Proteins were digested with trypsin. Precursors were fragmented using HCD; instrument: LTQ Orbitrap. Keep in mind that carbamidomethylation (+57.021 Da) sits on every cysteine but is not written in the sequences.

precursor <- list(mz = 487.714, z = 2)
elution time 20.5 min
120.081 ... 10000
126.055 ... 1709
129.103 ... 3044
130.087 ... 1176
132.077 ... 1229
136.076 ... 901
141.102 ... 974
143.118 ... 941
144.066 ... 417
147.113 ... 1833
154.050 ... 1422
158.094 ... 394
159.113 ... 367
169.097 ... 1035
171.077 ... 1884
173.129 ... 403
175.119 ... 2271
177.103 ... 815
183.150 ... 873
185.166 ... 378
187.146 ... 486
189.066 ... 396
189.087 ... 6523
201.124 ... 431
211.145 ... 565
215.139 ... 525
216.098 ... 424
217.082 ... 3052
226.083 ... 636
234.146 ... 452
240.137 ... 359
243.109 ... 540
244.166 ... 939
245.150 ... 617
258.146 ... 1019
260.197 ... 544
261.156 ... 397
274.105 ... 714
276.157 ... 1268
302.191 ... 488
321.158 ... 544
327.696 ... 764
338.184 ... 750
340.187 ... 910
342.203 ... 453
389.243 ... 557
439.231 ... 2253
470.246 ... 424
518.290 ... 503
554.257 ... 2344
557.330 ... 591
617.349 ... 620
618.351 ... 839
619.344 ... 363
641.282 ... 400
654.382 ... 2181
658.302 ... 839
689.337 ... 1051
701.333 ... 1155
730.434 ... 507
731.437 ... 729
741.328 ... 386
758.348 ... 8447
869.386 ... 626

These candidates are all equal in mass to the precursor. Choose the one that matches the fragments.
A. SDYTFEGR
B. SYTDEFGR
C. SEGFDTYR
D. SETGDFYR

The answer is C.

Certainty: near certain
Assignments: imm F = 120.081, imm Y = 136.076, y1-NH3 = 158.094, y1 = 175.119, a2 = 189.087, b2 = 217.082, b3 = 274.105, y2-NH3 = 321.158, y2 = 338.184, y3 = 439.231, y4 = 554.257, y5 = 701.333, y6-NH3 = 741.328, y6 = 758.348, y7-H2O = 869.386